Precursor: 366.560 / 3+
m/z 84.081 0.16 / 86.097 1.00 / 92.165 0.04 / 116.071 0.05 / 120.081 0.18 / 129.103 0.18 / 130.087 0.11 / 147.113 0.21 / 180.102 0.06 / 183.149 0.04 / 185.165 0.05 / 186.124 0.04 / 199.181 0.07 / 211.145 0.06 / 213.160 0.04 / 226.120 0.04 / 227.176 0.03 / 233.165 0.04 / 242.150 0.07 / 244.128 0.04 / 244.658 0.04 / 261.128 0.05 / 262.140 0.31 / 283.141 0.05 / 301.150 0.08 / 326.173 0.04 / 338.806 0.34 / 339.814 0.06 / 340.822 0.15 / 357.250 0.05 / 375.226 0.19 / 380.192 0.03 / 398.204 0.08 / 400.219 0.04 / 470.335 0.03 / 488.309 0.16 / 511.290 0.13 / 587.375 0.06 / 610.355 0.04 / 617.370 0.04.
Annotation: {"147.113": "y1 +K", "262.140": "y2 +D", "375.226": "y3 +L", "488.309": "y4 +L", "244.658": "y4++", "587.375": "y5 +V", "186.124": "b2 +GK", "301.150": "b3 +D", "398.204": "b4 +P", "511.290": "b5 +L", "610.355": "b6 +V", "129.103": "y1-H2O", "130.087": "y1-NH3", "244.128": "y2-H2O", "283.141": "b3-H2O", "380.192": "b4-H2O", "183.149": "internal-PL-CO", "185.165": "internal-LV-CO", "199.181": "internal-LL-CO", "211.145": "internal-PL", "213.160": "internal-LV", "227.176": "internal-LL", "326.173": "internal-DPL", "84.081": "Imm-K-NH3", "86.097": "Imm-L/I"}
Suggested sequence: GKDPLVLLDK, probability 99%
Calculated monoisotopic mass: 1096.6492 Da | Explained intensity: 73% | Backbone bonds with an ion: 8 of 9 | From protein: Reticulon-3 (Rtn3, Q9ES97) | Measured neutral mass: 1096.658 Da

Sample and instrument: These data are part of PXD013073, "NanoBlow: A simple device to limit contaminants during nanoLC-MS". The sample was sourced from Mus musculus. Peptides were produced with trypsin as the protease. The spectra come from Q Exactive, and fragmentation was by HCD.